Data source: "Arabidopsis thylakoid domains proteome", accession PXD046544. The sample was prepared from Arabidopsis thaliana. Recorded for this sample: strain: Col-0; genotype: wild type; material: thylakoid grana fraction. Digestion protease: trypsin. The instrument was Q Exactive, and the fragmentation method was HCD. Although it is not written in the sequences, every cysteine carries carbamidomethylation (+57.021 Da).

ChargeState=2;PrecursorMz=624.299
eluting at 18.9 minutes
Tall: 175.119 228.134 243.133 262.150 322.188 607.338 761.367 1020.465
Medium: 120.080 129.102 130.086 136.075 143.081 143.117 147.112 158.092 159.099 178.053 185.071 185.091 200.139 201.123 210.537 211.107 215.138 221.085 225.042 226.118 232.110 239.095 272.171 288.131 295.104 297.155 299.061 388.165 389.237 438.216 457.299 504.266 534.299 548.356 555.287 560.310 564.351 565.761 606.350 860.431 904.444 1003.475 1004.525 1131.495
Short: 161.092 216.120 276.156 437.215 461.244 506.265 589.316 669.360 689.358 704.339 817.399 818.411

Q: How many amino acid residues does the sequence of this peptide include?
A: A total of 11 residues.

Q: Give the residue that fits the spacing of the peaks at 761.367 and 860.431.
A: Difference 99.064, in line with valine (V) (residue mass 99.068).

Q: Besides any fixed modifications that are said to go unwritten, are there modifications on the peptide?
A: No reportable modification.

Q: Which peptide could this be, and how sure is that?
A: VQCVGAEDLEK
Est. probability: 0.99
Next best: none

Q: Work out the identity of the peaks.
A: y9 at 1020.465, y7 at 761.367, b2 at 228.134, y8 at 860.431, y1-H2O at 129.102, b3 at 388.165, b2-NH3 at 211.107, y1 at 147.112, y10-H2O++ at 565.761, y10-NH3 at 1131.495, a2 at 200.139, y1-NH3 at 130.086, y3 at 389.237, y4 at 504.266, y2 at 276.156, y6 at 704.339
Likely also present: IEVSQEVANTR/2 at m/z 623.33, with y1 at 175.119, b2 at 243.133, y4 at 461.244, y5 at 560.310, y6 at 689.358, y8 at 904.444